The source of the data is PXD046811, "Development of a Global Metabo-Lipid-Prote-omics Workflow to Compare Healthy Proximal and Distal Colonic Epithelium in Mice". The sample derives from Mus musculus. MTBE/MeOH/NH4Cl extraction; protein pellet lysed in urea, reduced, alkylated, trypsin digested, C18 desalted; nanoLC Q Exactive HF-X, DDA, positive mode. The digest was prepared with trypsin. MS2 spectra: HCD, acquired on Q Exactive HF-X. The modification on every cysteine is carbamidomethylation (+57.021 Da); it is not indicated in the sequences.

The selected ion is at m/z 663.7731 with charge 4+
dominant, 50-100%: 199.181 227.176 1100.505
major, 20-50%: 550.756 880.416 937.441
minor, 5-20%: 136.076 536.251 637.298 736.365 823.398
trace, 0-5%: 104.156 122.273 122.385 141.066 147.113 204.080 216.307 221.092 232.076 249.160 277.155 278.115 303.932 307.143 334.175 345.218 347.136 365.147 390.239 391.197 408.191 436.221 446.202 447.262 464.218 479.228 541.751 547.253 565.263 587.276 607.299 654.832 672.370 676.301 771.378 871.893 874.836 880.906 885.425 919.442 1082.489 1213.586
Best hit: DMRDPAVCRPCDCDPMGSQDGGR
Est. probability: 60%
Precursor neutral mass: 2651.063 Da
Peak assignments:
y7 676.30
b14(2+) 874.84
Another precursor seems to contribute: IIYGGSVTGATCK (2+, m/z 663.84): y1 147.11, b2 227.18, y2 307.14, b3 390.24, y3 408.19, b4 447.26, y4 479.23, y5 536.25, y6 637.30, y7 736.37, y8 823.40, y9 880.42, y10 937.44, y11 1100.51, y12 1213.59